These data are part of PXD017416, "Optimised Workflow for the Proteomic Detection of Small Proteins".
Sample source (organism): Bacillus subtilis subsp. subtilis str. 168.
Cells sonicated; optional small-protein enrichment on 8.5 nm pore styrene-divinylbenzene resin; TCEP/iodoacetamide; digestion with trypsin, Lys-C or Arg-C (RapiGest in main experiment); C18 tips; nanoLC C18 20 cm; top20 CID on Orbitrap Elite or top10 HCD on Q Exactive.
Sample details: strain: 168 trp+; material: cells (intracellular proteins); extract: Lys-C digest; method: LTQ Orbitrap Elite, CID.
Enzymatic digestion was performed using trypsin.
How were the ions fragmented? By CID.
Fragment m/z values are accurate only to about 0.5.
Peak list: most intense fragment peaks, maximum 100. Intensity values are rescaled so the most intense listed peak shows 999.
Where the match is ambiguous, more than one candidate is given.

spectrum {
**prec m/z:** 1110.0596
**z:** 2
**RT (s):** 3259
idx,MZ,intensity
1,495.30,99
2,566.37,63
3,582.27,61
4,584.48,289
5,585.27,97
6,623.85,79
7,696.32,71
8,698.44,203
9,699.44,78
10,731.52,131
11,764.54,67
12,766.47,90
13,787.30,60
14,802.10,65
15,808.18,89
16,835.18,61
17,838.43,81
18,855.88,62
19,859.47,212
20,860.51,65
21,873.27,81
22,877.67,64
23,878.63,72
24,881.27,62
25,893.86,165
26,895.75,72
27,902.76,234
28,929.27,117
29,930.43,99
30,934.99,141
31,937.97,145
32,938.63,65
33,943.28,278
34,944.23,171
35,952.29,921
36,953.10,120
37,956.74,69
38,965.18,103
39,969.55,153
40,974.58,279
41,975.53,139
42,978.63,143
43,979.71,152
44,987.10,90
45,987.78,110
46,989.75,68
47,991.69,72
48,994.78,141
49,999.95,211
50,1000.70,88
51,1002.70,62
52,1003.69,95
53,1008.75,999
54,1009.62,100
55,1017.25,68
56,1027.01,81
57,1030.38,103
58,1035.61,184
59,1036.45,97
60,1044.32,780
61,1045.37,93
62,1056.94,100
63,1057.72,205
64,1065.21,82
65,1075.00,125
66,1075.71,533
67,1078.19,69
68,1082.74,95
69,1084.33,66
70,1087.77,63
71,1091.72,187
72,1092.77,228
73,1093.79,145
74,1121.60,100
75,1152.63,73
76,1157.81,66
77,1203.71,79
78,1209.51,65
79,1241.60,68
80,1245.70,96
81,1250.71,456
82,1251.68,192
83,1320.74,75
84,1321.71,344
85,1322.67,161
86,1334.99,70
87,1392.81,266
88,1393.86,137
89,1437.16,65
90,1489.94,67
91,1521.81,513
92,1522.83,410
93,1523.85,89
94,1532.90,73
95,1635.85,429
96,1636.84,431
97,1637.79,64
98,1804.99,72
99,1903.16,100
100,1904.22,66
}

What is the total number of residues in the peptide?
Residues: 20.

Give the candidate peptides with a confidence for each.
NQLSRFLDFEAAENPAVIAN (0.99)

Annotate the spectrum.
1008.75 [b18++]; 952.29 [b17++]; 1044.32 [b19++ or y19-H2O++]; 1521.81 [b13]; 1250.71 [b10]; 1636.84 [b14 13C]; 1635.85 [b14]; 1522.83 [b13 13C]; 1321.71 [b11]; 584.48 [y6]; 974.58 [b8]; 1392.81 [b12]; 859.47 [b7]; 698.44 [y7]; 1251.68 [b10 13C]; 1322.67 [b11 13C]; 969.55 [y10]; 975.53 [b8 13C]; 1393.86 [b12 13C]; 1121.60 [b9]; 1245.70 [y12]; 699.44 [y7 13C]; 860.51 [b7 13C]; 566.37 [y6-H2O]; 582.27 [b5-NH3]

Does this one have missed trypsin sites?
Total missed: 1 (after R5).